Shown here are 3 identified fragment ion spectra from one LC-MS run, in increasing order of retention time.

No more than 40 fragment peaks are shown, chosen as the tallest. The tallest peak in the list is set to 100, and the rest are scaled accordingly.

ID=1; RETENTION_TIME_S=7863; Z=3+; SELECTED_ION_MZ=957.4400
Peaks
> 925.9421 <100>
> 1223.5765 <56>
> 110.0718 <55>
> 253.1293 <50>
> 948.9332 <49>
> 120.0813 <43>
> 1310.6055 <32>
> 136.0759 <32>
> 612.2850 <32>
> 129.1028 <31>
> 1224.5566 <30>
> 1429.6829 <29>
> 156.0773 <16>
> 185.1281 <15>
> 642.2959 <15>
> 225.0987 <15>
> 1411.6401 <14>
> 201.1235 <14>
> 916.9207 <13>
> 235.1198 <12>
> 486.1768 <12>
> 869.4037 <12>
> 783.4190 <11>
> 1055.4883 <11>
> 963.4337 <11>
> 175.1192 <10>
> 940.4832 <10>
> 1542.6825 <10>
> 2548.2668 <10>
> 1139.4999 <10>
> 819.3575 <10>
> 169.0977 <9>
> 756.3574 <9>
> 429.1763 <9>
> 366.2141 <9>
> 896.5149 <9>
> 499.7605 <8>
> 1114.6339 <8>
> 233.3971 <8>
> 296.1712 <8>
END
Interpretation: SKYDSSVSGQSSFVTSPAADNIEM(+15.99)LPH - strong
Modifications: oxidation on M24
Chemical formula: C122H188N32O46S
Share of listed intensity explained: 50%
Measured neutral mass: 2869.298 Da
What each peak is:
* 156.0773 = y1
* 253.1293 = y2
* 366.2141 = y3
* 642.2959 = y5
* 869.4037 = y7
* 1055.4883 = y9
* 1223.5765 = y11
* 612.2850 = y11++
* 1310.6055 = y12
* 1411.6401 = y13
* 235.1198 = y2-H2O
* 1542.6825 = b15-H2O
* 169.0977 = internal-PA
* 201.1235 = internal-VT
* 110.0718 = imm H
* 120.0813 = imm F
* 136.0759 = imm Y

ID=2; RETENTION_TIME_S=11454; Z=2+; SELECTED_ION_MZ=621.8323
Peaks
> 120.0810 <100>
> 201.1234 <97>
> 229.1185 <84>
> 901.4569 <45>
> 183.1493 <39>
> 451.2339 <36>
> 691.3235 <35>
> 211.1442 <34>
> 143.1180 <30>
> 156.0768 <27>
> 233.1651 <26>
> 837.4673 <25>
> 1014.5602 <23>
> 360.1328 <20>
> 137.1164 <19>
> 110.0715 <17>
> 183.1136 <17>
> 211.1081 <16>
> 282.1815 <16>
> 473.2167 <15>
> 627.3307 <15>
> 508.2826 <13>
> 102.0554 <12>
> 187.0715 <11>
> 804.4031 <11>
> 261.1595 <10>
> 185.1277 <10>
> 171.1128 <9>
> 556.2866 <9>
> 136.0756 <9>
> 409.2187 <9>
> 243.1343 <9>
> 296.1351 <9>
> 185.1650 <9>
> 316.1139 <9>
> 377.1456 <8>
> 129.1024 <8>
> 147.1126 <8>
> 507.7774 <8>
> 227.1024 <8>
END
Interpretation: EVLPLAFLGM(+15.99)H - very strong
Modifications: oxidation on M10
Chemical formula: C58H91N13O15S
Share of listed intensity explained: 85%
Measured neutral mass: 1241.650 Da
What each peak is:
* 156.0768 = y1
* 360.1328 = y3
* 473.2167 = y4
* 691.3235 = y6
* 804.4031 = y7
* 901.4569 = y8
* 451.2339 = y8++
* 1014.5602 = y9
* 507.7774 = y9++
* 229.1185 = b2
* 296.1351 = y3-CH4SO
* 409.2187 = y4-CH4SO
* 556.2866 = y5-CH4SO
* 837.4673 = y8-CH4SO
* 211.1081 = b2-H2O
* 102.0554 = a1
* 201.1234 = a2
* 143.1180 = internal-LG-CO
* 171.1128 = internal-LG
* 183.1493 = internal-LP-CO
* 185.1277 = internal-LA
* 211.1442 = internal-LP
* 233.1651 = internal-FL-CO
* 261.1595 = internal-FL
* 282.1815 = internal-PLA
* 110.0715 = imm H
* 120.0810 = imm F

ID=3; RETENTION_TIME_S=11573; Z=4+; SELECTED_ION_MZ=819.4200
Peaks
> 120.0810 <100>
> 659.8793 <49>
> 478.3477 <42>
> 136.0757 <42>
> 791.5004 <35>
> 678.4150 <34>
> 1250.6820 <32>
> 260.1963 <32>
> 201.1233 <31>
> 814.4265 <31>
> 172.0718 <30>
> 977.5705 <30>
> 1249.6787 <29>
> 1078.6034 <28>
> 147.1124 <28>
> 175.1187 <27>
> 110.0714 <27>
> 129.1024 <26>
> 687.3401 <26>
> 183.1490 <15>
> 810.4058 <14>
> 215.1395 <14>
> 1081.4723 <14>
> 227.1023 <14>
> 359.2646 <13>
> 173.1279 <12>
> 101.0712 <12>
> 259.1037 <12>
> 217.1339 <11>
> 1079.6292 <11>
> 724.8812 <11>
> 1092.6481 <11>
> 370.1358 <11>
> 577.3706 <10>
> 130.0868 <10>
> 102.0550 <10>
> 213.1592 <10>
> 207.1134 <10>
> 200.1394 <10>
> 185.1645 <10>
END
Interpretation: (+42.01)-QQFRKADGSYAAWLSRDSSTWLTAFVLK - strong
Modifications: acetylation on the N-terminus
Chemical formula: C150H224N40O43
Share of listed intensity explained: 40%
Measured neutral mass: 3273.651 Da
What each peak is:
* 147.1124 = y1
* 260.1963 = y2
* 359.2646 = y3
* 577.3706 = y5
* 678.4150 = y6
* 791.5004 = y7
* 977.5705 = y8
* 129.1024 = y1-H2O
* 130.0868 = y1-NH3
* 101.0712 = imm Q
* 120.0810 = imm F
* 136.0757 = imm Y

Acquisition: The sample was obtained from Homo sapiens. Sample conditions: material: formalin-fixed paraffin-embedded tumor tissue; clinical group: diffuse large B-cell lymphoma; mixed: patient tumor and super-SILAC cell line standard; extract: tryptic peptides, strong anion exchange fractionation. These are HCD spectra.